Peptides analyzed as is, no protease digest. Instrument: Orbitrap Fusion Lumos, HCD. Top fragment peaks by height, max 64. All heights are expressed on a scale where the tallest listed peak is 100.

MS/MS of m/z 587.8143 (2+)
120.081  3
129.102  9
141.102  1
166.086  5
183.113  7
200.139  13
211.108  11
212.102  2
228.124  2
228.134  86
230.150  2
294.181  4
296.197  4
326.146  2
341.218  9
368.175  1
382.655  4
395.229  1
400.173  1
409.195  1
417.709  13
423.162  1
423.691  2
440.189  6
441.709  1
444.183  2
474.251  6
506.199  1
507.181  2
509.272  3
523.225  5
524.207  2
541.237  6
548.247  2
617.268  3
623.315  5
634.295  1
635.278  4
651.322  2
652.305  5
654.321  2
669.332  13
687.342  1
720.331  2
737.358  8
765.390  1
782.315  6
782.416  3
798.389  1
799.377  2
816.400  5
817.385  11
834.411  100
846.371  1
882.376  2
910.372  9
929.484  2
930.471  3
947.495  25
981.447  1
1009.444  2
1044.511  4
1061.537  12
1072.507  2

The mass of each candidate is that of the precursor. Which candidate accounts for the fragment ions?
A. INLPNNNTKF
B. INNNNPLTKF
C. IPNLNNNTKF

A, which is INLPNNNTKF.

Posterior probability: 0.99
Ion assignments:
| m/z | ion |
|---|---|
| 120.08 | F immonium |
| 166.09 | y1 |
| 200.14 | a2 |
| 211.11 | b2-NH3 |
| 212.10 | int PN |
| 228.13 | b2 |
| 230.15 | int TK |
| 294.18 | y2 |
| 326.15 | int PNN |
| 341.22 | b3 |
| 395.23 | y3 |
| 409.20 | y7-NH3²⁺ |
| 417.71 | y7²⁺ |
| 440.19 | int PNNN |
| 444.18 | int NNNT |
| 474.25 | y8²⁺ |
| 509.27 | y4 |
| 541.24 | int PNNNT |
| 623.32 | y5 |
| 669.33 | int PNNNTK |
| 720.33 | y6-NH3 |
| 737.36 | y6 |
| 816.40 | y7-H2O |
| 817.39 | y7-NH3 |
| 834.41 | y7 |
| 929.48 | y8-H2O |
| 930.47 | y8-NH3 |
| 947.50 | y8 |
| 1044.51 | y9-NH3 |
| 1061.54 | y9 |
Likely co-fragmented peptide: RFDESM[Oxidation]QVF [z=2] - b4 548.25, b5 635.28, b6 782.32, b7 910.37, b8 1009.44